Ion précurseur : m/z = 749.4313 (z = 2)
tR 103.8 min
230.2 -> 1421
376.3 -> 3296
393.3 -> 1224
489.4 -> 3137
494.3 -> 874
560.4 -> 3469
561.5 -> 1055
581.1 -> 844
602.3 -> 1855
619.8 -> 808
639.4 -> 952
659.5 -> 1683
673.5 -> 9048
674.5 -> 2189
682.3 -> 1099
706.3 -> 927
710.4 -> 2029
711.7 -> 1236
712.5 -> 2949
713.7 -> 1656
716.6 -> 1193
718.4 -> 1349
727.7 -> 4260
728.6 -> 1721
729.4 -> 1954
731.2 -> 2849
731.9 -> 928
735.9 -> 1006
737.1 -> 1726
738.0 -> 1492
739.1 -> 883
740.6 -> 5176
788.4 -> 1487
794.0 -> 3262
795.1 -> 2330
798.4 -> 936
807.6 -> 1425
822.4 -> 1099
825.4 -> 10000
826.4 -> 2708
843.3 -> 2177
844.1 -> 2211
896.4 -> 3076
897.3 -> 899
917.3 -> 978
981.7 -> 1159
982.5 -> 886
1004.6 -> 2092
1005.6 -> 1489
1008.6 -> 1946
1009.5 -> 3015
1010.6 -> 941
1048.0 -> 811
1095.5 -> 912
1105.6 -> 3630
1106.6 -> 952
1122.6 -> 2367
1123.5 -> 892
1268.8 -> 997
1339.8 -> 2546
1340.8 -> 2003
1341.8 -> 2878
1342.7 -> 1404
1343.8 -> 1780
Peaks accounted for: 825.4 = b5; 673.5 = y4; 740.6 = prec-H2O++; 1105.6 = y8; 376.3 = y1; 489.4 = y2; 896.4 = b6; 1009.5 = b7; 826.4 = b5 iso1; 1122.6 = b8; 674.5 = y4 iso1; 1004.6 = y7; 710.4 = b4; 1005.6 = y7 iso1; 788.4 = y5; 393.3 = b1; 1106.6 = y8 iso1; 1010.6 = b7 iso1; 897.3 = b6 iso1; 1123.5 = b8 iso1; 494.3 = b2
Proposed peptide: (+229.16)-YTSEDAILK(+229.16)
Conf.: very high, 99%
Modified residues: a TMT 6/10/11-plex tag on the N-terminus and a TMT 6/10/11-plex tag on K9 | Formula: C62[13C]8H114N12[15N]2O21 | Calculated mass: 1496.8492 Da | Precursor mass error: -0.8 ppm | Intensity explained: 46% | Cleavages seen: 7 of 8

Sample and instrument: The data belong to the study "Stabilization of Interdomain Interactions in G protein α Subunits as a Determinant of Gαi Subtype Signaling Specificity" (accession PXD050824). organism=Homo sapiens. The proteins had been digested by trypsin. Instrument: Orbitrap Fusion (fragmentation by CID). Fragments were measured at unit resolution, so match them within 0.5 m/z.